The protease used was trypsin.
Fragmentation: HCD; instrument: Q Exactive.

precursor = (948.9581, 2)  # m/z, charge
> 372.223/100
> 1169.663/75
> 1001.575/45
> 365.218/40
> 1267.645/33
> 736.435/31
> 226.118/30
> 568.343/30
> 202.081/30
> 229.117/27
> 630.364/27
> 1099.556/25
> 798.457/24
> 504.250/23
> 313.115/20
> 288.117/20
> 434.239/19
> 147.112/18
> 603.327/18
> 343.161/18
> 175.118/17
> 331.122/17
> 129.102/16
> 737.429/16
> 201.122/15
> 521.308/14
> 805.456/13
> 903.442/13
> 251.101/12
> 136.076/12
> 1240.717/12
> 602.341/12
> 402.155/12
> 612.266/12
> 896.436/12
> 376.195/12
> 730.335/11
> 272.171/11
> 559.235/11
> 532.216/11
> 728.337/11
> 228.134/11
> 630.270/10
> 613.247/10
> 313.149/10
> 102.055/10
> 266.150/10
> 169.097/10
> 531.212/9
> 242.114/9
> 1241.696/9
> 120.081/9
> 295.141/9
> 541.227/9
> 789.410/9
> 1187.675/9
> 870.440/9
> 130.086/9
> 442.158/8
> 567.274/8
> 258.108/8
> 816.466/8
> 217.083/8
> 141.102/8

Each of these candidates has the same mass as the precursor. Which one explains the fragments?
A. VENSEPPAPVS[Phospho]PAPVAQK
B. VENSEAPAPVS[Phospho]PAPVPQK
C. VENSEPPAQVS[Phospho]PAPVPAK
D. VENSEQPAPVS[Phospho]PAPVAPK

The peptide is VENSEAPAPVS[Phospho]PAPVPQK (B).

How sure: high
Annotated peaks: 102.06: immonium E; 129.10: y1-H2O; 130.09: y1-NH3; 141.10: int AP-CO; 147.11: y1; 169.10: int AP; 201.12: a2; 202.08: int NS; 217.08: int SE; 226.12: int PQ; 229.12: b2; 266.15: int PAP; 288.12: int SEA; 313.12: int ENS-H2O; 331.12: int ENS; 343.16: b3; 365.22: int PAPV; 372.22: y3; 532.22: int PAPVS[Phospho]; 541.23: b5-H2O; 559.24: b5; 568.34: y5; 612.27: b6-H2O; 613.25: b6-NH3; 630.27: b6; 736.44: y7; 805.46: y8-H3PO4; 903.44: y8; 1001.58: y10-H3PO4; 1099.56: y10; 1169.66: y12-H3PO4; 1240.72: y13-H3PO4; 1267.65: y12